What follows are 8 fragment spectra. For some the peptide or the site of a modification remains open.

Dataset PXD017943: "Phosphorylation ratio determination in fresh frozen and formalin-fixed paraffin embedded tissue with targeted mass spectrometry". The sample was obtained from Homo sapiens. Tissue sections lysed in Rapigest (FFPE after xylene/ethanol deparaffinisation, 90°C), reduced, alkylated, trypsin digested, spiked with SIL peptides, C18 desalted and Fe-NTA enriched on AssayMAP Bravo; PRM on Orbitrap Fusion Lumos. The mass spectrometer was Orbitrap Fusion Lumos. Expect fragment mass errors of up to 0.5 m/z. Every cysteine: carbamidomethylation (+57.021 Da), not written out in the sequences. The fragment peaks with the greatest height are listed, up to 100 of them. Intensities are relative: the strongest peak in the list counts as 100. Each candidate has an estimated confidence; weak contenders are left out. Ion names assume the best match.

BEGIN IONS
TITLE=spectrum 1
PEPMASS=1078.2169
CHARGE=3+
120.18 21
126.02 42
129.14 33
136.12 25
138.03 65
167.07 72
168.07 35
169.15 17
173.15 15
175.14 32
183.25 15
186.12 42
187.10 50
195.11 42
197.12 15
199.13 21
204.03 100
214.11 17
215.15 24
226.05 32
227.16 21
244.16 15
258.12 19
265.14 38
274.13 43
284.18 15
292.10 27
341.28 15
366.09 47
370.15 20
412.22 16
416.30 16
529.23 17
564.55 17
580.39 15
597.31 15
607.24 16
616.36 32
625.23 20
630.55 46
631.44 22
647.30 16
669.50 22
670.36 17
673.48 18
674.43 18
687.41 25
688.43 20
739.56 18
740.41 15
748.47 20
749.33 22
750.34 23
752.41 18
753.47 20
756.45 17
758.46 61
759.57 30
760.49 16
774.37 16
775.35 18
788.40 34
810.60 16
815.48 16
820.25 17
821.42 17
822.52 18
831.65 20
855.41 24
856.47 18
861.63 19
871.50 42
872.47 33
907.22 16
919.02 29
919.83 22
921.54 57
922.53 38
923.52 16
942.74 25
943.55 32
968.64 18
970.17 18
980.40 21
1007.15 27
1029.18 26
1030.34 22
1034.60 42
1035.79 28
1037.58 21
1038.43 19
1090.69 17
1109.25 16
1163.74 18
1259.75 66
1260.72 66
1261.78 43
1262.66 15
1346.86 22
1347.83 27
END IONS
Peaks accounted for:
175.14: y1
416.30: y3
529.23: y4
616.36: y5
687.41: y6
758.46: y7
921.54: y8
1034.60: y9
1259.75: y11
630.55: y11^2
1346.86: y12
942.74: y18^2
919.02: y26^3
1007.15: y28^3
215.15: b2
673.48: b6
669.50: y6-H2O
197.12: b2-H2O
752.41: b7-H2O
187.10: a2
284.18: a3
136.12: imm Y
759.57: y7 M+1
922.53: y8 M+1
1035.79: y9 M+1
Candidate sequences:
- TLPS(+79.97)PPPEEAHLPLAGQASPQLYAASLLQR (more likely than not, 80%)
- TLPSPPPEEAHLPLAGQAS(+79.97)PQLYAASLLQR (less likely, 15%)
Same sequence; the site is what is uncertain.

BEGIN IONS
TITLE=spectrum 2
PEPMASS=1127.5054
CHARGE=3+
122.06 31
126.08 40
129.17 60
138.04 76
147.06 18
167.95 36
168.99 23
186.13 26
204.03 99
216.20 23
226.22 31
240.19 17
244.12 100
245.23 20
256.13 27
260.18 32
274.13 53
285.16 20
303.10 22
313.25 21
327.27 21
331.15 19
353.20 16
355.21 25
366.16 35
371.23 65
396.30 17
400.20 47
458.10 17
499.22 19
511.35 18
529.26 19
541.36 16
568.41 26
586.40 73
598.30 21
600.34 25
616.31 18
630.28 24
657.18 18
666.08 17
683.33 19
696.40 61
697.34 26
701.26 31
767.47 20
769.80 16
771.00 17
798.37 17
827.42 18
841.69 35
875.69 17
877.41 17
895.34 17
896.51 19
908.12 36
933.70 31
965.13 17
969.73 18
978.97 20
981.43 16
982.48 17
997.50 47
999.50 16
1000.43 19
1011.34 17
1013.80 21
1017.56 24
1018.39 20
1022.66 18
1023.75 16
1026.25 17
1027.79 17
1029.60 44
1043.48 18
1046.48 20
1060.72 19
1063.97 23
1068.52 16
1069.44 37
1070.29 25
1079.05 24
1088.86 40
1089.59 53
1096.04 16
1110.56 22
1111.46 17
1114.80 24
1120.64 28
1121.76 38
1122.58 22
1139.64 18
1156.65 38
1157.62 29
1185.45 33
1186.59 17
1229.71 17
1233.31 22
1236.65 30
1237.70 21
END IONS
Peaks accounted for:
147.06: y1
244.12: y2
696.40: y6
767.47: y7
896.51: y8
997.50: y9
1068.52: y10
1139.64: y11
1236.65: y12
933.70: y18^2
1069.44: y21^2
1233.31: y25^2
260.18: b3
331.15: b4
499.22: b6
586.40: b7
701.26: b8
1022.66: b22^2
129.17: y1-H2O
226.22: y2-H2O
327.27: y3-H3PO4
598.30: y6-H3PO4
313.25: b4-H2O
683.33: b8-H2O
841.69: y16^2 or b19-H2O^2
697.34: y6 M+1
1237.70: y12 M+1
Candidate sequences:
- SDGAPASDSKPGSSEAAPSSKETPAATEAPSST(+79.97)PK (more likely than not, 75%)
- SDGAPASDSKPGSSEAAPSSKETPAATEAPSS(+79.97)TPK (less likely, 15%)
- SDGAPASDSKPGSSEAAPSSKETPAATEAPS(+79.97)STPK (less likely, 10%)
Same sequence; the site is what is uncertain.

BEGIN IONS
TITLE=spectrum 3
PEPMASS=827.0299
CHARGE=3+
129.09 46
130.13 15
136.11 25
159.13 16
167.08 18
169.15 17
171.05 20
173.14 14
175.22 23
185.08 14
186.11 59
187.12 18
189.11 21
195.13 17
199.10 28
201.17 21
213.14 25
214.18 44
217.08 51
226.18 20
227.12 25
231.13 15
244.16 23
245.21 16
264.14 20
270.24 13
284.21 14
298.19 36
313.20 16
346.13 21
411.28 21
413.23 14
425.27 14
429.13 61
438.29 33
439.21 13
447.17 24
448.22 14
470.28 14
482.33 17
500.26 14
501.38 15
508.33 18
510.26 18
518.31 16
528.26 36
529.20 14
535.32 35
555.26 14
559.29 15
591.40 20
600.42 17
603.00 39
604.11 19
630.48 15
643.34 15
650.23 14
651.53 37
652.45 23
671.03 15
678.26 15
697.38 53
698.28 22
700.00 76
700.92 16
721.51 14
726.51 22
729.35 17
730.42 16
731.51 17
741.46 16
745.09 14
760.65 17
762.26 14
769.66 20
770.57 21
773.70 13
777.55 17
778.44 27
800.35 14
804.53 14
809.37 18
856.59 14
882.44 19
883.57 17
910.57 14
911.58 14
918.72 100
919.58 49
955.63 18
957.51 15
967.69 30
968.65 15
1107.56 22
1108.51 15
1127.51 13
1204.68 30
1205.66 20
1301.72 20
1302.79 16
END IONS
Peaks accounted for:
175.22: y1
600.42: y4
697.38: y5
882.44: y7
1107.56: y9
1204.68: y10
603.00: y10^2
1301.72: y11
651.53: y11^2
700.00: y12^2
967.69: y17^2
217.08: b2
346.13: b3
447.17: b4
643.34: b6
199.10: b2-H2O
429.13: b4-H2O
528.26: b5-H2O
189.11: a2
918.72: y16^2 or y17-H3PO4^2
136.11: imm Y
529.20: b5-H2O M+1
698.28: y5 M+1
1108.51: y9 M+1
1205.66: y10 M+1
1302.79: y11 M+1
Candidate sequences:
- SEETVPEAAS(+79.97)PPPPQGQPYFDR (almost certain, 98%)

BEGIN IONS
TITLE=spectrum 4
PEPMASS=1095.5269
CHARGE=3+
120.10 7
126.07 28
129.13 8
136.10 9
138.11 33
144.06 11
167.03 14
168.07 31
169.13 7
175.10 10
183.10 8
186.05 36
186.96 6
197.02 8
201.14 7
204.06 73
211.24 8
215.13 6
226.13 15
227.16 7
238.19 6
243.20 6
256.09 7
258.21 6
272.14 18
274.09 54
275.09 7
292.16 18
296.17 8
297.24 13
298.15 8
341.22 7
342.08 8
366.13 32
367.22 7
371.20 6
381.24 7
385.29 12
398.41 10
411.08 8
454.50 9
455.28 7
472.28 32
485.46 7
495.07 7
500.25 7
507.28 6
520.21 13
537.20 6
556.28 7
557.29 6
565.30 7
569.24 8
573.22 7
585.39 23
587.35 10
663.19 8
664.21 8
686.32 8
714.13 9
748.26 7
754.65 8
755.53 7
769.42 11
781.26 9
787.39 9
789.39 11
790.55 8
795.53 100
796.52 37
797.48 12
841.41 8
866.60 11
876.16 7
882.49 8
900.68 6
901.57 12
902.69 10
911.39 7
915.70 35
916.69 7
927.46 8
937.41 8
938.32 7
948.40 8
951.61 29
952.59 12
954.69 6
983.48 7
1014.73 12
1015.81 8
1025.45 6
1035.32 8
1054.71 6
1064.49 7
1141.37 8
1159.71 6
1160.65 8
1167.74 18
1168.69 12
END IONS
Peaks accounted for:
175.10: y1
272.14: y2
385.29: y3
472.28: y4
585.39: y5
795.53: y7
398.41: y7^2
951.61: y9
915.70: y17^2
201.14: b2
258.21: b3
371.20: b4
500.25: b5
686.32: b7
787.39: b8
1159.71: b12
937.41: b19^2
789.39: y15-H3PO4^2
866.60: y17-H3PO4^2
183.10: b2-H2O
769.42: b8-H2O
882.49: b9-H2O
983.48: b10-H2O
1167.74: y11 or b23^2
796.52: y7 M+1
952.59: y9 M+1
Candidate sequences:
- AEGIEGETLTASPQAPGS(+79.97)PEDSEGVPLISLPR (highly likely, 95%)

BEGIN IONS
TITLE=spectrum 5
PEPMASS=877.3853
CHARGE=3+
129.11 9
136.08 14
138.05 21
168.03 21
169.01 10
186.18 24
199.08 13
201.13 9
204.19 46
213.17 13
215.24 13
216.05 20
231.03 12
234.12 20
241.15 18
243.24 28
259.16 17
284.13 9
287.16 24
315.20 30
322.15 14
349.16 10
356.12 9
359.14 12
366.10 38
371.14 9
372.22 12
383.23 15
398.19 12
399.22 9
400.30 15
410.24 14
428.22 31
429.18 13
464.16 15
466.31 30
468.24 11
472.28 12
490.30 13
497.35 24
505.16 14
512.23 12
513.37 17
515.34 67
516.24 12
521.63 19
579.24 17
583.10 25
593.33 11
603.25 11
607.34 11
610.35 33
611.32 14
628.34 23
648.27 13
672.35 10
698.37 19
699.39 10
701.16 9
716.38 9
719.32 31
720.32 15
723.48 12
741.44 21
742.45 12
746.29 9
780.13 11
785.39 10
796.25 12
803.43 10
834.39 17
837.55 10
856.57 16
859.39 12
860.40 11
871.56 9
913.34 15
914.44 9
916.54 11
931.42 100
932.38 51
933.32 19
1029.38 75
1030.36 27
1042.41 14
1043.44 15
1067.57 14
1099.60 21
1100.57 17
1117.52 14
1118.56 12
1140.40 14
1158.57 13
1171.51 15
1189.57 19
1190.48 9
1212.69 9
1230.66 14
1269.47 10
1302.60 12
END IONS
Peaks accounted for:
234.12: y2
349.16: y3
464.16: y4
579.24: y5
746.29: y6
1029.38: y9
216.05: b3
315.20: b4
428.22: b5
628.34: b7
741.44: b8
856.57: b9
1117.52: b11
1230.66: b12
672.35: b13^2
129.11: y1-H2O
648.27: y6-H3PO4
719.32: y7-H3PO4
834.39: y8-H3PO4
931.42: y9-H3PO4
1140.40: y10-H2O
410.24: b5-H2O
610.35: b7-H2O
287.16: a4
515.34: b6 or y9^2
871.56: precursor-H2O^3
611.32: b7-H2O M+1
720.32: y7-H3PO4 M+1
742.45: b8 M+1
932.38: y9-H3PO4 M+1
1030.36: y9 M+1
1118.56: b11 M+1
Candidate sequences:
- TGGVLSLIDCTLIEEPDAS(+79.97)DDDSK (almost certain, 99%)

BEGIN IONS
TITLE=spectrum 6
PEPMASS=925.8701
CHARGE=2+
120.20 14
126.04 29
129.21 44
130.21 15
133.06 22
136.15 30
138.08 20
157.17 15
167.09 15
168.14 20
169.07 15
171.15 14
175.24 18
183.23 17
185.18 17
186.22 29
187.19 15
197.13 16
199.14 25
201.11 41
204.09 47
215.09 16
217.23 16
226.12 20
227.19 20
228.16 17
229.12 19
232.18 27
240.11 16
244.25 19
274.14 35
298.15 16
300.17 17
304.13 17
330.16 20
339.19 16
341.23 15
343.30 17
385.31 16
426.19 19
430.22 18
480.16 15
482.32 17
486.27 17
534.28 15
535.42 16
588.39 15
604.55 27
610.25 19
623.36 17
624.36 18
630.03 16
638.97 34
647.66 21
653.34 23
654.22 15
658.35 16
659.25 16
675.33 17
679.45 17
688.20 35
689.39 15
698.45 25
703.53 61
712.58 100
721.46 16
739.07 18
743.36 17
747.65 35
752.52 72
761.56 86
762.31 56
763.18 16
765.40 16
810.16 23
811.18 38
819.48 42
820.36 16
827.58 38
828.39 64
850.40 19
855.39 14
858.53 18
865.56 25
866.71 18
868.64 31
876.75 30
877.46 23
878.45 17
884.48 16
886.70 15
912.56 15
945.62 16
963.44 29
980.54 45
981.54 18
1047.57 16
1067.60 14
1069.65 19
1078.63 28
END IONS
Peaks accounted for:
133.06: y1
232.18: y2
304.13: b2
721.46: b5
850.40: b6
963.44: b7
430.22: y4-H2O
588.39: y6-H3PO4
675.33: y7-H3PO4
486.27: b4-H3PO4
623.36: b5-H3PO4
752.52: b6-H3PO4
865.56: b7-H3PO4
980.54: b8-H3PO4
1067.60: b9-H3PO4
761.56: b13-H3PO4^2
811.18: b14-H3PO4^2
876.75: precursor-H3PO4^2
981.54: b8-H3PO4 M+1
Candidate sequences:
- FRIS(+79.97)HELDSAS(+79.97)SEVN (about even, 55%)
- FRIS(+79.97)HELDSASS(+79.97)EVN (less likely, 30%)
- FRIS(+79.97)HELDS(+79.97)ASSEVN (less likely, 15%)
Same sequence; the site is what is uncertain.

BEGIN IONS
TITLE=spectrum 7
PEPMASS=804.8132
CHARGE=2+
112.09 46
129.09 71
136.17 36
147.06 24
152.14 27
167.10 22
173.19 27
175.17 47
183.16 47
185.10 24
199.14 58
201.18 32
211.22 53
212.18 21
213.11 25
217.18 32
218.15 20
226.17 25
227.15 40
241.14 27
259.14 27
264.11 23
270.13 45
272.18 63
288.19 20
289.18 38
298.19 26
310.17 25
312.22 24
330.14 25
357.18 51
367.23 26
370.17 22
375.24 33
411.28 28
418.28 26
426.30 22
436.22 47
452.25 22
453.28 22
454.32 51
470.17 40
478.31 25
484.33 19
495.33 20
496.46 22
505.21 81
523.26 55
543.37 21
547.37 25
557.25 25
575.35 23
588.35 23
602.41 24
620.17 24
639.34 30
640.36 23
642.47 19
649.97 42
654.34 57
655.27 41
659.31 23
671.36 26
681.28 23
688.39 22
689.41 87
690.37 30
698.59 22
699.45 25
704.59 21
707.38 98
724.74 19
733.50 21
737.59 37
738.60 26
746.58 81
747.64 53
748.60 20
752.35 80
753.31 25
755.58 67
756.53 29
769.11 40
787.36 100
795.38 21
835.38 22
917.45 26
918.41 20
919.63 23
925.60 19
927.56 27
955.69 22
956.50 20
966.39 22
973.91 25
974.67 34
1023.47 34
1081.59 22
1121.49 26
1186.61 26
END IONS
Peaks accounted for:
175.17: y1
272.18: y2
752.35: y6
1121.49: y9
217.18: b2
288.19: b3
375.24: b4
575.35: b6
654.34: y6-H3PO4
835.38: y7-H3PO4
199.14: b2-H2O
270.13: b3-H2O
357.18: b4-H2O
547.37: a6
470.17: y4-H3PO4 or b5-H2O
557.25: y5-H3PO4 or b6-H2O
1023.47: y9-H3PO4 or b10-H2O
755.58: precursor-H3PO4^2
753.31: y6 M+1
Candidate sequences:
- DTASLSTT(+79.97)PSES(+79.97)PR (more likely than not, 65%)
- DTASLS(+79.97)TTPSES(+79.97)PR (less likely, 20%)
- DTASLST(+79.97)TPSES(+79.97)PR (less likely, 5%)
Same sequence; the site is what is uncertain.

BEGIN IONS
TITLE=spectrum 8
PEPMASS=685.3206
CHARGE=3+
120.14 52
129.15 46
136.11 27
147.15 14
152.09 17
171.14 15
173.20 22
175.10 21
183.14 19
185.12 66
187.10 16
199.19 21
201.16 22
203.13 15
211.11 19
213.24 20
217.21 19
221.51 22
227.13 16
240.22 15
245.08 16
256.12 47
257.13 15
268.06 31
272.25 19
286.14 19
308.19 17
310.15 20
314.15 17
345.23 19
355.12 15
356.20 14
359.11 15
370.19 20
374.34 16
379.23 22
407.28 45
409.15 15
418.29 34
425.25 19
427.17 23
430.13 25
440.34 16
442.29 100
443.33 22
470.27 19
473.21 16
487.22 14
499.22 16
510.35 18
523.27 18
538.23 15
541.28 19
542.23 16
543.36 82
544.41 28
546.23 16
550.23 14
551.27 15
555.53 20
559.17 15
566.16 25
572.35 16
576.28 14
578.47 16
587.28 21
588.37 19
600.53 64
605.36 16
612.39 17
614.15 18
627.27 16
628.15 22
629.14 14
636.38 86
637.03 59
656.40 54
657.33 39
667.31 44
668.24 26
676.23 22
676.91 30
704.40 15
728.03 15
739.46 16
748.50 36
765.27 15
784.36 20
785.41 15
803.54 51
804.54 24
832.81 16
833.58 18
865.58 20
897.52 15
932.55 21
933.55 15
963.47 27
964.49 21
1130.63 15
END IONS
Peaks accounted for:
345.23: y3
442.29: y4
543.36: y5
656.40: y6
803.54: y7
932.55: y8
1130.63: y10
748.50: y13^2
203.13: b2
559.17: b6
425.25: y4-NH3
600.53: y11-H3PO4^2
185.12: b2-H2O
256.12: b3-H2O
541.28: b6-H2O
175.10: y1 or a2
120.14: imm F
443.33: y4 M+1
544.41: y5 M+1
804.54: y7 M+1
933.55: y8 M+1
Candidate sequences:
- DSAPSTPTS(+79.97)PTEFLTPGLR (highly likely, 90%)